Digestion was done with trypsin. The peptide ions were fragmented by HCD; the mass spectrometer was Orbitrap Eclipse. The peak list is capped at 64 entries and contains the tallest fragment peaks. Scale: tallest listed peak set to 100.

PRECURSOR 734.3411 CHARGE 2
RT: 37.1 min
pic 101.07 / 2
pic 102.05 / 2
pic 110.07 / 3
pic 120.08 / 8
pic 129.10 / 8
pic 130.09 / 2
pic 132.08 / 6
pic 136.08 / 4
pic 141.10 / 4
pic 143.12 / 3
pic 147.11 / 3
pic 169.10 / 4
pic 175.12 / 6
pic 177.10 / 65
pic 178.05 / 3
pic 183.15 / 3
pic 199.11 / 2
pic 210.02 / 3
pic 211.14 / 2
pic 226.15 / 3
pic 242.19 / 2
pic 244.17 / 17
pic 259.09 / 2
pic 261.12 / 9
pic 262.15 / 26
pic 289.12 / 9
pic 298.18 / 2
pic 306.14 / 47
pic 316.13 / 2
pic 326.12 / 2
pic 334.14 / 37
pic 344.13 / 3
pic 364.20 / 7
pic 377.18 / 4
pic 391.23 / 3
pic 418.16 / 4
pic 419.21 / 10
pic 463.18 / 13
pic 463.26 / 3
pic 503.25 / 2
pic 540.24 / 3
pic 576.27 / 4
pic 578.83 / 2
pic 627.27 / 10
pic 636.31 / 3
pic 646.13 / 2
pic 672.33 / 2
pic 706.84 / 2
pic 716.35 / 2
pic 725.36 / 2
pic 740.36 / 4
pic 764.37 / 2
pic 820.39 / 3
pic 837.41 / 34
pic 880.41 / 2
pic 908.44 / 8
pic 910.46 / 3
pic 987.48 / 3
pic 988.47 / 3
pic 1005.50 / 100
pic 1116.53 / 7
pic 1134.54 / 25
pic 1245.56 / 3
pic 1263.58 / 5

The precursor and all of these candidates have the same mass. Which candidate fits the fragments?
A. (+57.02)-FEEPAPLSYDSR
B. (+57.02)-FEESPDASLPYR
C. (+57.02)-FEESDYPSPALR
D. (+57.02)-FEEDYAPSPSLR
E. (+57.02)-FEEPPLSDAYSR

A, i.e. (+57.02)-FEEPAPLSYDSR.

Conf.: 0.85
Peak annotations: 175.12 = y1, 262.15 = y2, 377.18 = y3, 540.24 = y4, 627.27 = y5, 740.36 = y6, 837.41 = y7, 419.21 = y7++, 908.44 = y8, 1005.50 = y9, 503.25 = y9++, 1134.54 = y10, 1263.58 = y11, 334.14 = b2, 463.18 = b3, 820.39 = y7-NH3, 987.48 = y9-H2O, 988.47 = y9-NH3, 1116.53 = y10-H2O, 1245.56 = y11-H2O, 316.13 = b2-H2O, 177.10 = a1, 306.14 = a2, 141.10 = internal PA-CO, 169.10 = internal PA, 183.15 = internal PL-CO, 211.14 = internal PL, 259.09 = internal EE, 298.18 = internal PLS, 576.27 = internal PLSYD, 102.05 = imm(E), 120.08 = imm(F), 136.08 = imm(Y)